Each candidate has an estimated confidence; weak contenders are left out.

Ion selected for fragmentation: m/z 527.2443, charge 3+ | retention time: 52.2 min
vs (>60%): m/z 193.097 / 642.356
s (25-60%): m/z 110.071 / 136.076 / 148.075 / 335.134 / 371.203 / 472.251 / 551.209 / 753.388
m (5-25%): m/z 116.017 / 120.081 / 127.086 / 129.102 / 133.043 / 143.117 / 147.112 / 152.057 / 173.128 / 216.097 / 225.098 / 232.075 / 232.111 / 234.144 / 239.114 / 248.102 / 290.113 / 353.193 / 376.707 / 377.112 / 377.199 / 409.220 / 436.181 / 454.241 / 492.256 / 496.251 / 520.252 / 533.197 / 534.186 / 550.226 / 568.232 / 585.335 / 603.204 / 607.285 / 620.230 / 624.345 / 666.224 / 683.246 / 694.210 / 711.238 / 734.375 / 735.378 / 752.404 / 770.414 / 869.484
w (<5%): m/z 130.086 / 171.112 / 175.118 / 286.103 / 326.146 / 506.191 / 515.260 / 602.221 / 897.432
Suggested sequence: [+57.0215]-YNTDC[+57.0215]VQGLTHSK (prob. 75%); or something else (prob. 25%)
Marked peaks: 147.112 [y1], 234.144 [y2], 371.203 [y3], 472.251 [y4], 585.335 [y5], 642.356 [y6], 770.414 [y7], 869.484 [y8], 515.260 [y9^2], 335.134 [b2], 436.181 [b3], 551.209 [b4], 711.238 [b5], 129.102 [y1-18], 130.086 [y1-17], 353.193 [y3-18], 454.241 [y4-18], 624.345 [y6-18], 752.404 [y7-18], 753.388 [y7-17], 376.707 [y7-18^2], 377.199 [y7-17^2], 533.197 [b4-18], 534.186 [b4-17], 694.210 [b5-17], 193.097 [a1], 683.246 [a5], 143.117 [internal-GL-28], 171.112 [internal-GL], 216.097 [internal-NT], 225.098 [internal-HS], 239.114 [internal-TH], 326.146 [internal-THS], 377.112 [internal-TDC[+57.0215]], 409.220 [internal-GLTH], 110.071 [imm. H], 133.043 [imm. C(cam)], 136.076 [imm. Y]

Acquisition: Biological source: Mus musculus. Sample conditions: genotype: wild type. Protease used: trypsin. Fragmentation: HCD; instrument: Q Exactive Plus.